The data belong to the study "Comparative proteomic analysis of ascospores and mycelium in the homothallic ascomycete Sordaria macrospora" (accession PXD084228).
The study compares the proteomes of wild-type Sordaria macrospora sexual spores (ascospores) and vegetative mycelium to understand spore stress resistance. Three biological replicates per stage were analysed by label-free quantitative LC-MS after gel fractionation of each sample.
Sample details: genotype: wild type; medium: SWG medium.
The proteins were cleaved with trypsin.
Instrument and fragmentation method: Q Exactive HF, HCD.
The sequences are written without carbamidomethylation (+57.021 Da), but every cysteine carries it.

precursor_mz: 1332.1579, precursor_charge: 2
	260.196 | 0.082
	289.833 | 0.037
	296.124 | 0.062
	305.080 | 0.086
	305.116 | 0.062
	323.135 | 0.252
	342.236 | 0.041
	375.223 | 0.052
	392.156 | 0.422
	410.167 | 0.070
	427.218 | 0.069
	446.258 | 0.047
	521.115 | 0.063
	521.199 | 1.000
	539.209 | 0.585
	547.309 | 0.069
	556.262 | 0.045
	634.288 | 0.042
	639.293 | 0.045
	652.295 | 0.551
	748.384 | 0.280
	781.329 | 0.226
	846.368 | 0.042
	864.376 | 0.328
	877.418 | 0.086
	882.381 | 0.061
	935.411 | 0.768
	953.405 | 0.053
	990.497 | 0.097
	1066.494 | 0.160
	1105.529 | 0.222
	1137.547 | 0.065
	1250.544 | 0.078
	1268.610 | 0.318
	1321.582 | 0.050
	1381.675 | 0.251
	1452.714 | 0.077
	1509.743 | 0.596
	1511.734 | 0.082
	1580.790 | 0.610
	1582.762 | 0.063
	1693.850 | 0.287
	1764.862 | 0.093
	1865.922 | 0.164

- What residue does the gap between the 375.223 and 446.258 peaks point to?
  The interval measures 71.035 and matches alanine (A), residue mass 71.037.

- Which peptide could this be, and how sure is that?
  QNPSELETAIAGALYDLESNTADLK
Reliability: very strong, 99%

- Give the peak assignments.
  y2 (260.196), y3 (375.223), y4 (446.258), y5 (547.309), y7 (748.384), y8 (877.418), y9 (990.497), y10 (1105.529), y11 (1268.610), y12 (1381.675), y13 (1452.714), y14 (1509.743), y15 (1580.790), y16 (1693.850), y17 (1764.862), y18 (1865.922), b3-NH3 (323.135), b4-NH3 (410.167), b5-NH3 (539.209), b6-NH3 (652.295), b7-NH3 (781.329), b8-NH3 (882.381), b9-NH3 (953.405), b10-NH3 (1066.494), b11-NH3 (1137.547), internal-PSEL (427.218), internal-PSELE (556.262)